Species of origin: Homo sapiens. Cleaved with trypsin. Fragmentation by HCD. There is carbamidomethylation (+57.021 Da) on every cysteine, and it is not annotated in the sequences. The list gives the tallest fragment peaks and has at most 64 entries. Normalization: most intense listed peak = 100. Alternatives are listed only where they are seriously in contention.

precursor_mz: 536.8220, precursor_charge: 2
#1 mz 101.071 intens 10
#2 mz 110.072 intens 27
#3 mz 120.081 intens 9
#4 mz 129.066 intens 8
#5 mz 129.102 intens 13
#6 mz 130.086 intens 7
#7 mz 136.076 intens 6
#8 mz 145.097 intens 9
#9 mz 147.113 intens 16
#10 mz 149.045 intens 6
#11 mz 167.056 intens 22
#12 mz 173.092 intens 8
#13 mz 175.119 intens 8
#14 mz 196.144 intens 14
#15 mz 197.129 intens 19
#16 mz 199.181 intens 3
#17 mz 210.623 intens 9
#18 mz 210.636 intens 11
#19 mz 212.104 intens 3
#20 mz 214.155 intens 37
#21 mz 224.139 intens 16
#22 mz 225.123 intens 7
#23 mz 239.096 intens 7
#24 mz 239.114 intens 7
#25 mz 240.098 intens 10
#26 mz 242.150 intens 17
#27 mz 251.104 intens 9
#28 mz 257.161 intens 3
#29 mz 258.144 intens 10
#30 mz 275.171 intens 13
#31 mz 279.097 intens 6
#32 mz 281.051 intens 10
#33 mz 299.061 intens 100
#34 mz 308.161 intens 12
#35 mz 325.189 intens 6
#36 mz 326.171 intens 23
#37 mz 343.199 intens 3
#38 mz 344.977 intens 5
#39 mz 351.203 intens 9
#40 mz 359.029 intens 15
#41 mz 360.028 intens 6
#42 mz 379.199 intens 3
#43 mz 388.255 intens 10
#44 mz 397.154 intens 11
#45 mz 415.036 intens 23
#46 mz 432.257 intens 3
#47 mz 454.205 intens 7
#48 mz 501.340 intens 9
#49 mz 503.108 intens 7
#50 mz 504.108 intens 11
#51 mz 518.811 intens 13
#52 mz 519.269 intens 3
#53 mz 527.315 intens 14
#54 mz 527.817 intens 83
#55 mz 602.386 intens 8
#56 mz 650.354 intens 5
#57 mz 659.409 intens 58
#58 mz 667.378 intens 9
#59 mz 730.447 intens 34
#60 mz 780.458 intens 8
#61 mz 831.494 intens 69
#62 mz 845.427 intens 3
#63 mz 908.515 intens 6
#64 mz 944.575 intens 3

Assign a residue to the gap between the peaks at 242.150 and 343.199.
gap=101.049; residue=threonine (T); residue mass=101.048

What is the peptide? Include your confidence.
- QLTAGTLLQK, 99%

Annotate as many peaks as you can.
  101.071 a1
  129.066 int. AG
  129.102 y1-H2O
  130.086 y1-NH3
  145.097 int. TA-CO
  147.113 y1
  173.092 int. TA
  214.155 a2
  224.139 b2-H2O
  225.123 b2-NH3
  242.150 b2
  257.161 y2-H2O
  258.144 y2-NH3
  275.171 y2
  325.189 b3-H2O
  326.171 b3-NH3
  343.199 b3
  388.255 y3
  501.340 y4
  527.817 parent-H2O^2
  602.386 y5
  659.409 y6
  667.378 b7-H2O
  730.447 y7
  780.458 b8-H2O
  831.494 y8
  908.515 b9-H2O
  944.575 y9

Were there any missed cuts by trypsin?
Missed sites: 0.

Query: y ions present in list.
y1, y2, y3, y4, y5, y6, y7, y8 and y9.

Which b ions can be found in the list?
b2 and b3.